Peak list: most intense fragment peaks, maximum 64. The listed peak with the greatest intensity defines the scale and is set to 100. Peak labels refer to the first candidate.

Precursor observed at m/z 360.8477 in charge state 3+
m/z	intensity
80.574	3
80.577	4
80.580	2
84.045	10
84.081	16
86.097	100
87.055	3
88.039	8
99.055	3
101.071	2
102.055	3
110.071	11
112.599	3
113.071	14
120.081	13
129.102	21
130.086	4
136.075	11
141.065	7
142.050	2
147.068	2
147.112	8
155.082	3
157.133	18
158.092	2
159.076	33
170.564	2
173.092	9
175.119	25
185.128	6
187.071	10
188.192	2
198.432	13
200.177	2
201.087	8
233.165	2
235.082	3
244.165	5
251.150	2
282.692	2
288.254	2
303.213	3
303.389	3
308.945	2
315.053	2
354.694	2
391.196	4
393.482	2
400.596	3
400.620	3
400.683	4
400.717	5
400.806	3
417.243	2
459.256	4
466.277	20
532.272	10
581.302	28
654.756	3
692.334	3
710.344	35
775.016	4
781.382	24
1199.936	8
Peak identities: {"y1 +R": 175.119, "y2 +K": 303.213, "y3 +Y": 466.277, "y4 +D": 581.302, "y5 +E": 710.344, "y6 +A": 781.382, "y6^2+": 391.196, "b2 +DA": 187.071, "y1-NH3": 158.092, "y5-H2O": 692.334, "a1": 88.039, "a2": 159.076, "AL-CO internal": 157.133, "AE-CO internal": 173.092, "AL internal": 185.128, "AE internal": 201.087, "imm E-H2O": 84.045, "imm K-NH3": 84.081, "imm L/I": 86.097, "imm E": 102.055, "imm Y": 136.075}
Interpretation: DALAEDYKR
Est. probability: 0.99
PTMs: none
Molecular formula: C46H73N13O17
Calculated monoisotopic mass: 1079.5247 Da
Error: -3.2 ppm
Bond coverage: 7 of 8
Measured neutral mass: 1079.521 Da
Order not fixed by the main ion series: D1-A2

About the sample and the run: The sample derives from Schistosoma mansoni. Sample details: material: esophageal fragment of adult worm; time: adult, 45 days after mouse infection. Enzyme: trypsin. Instrument used: Q Exactive HF.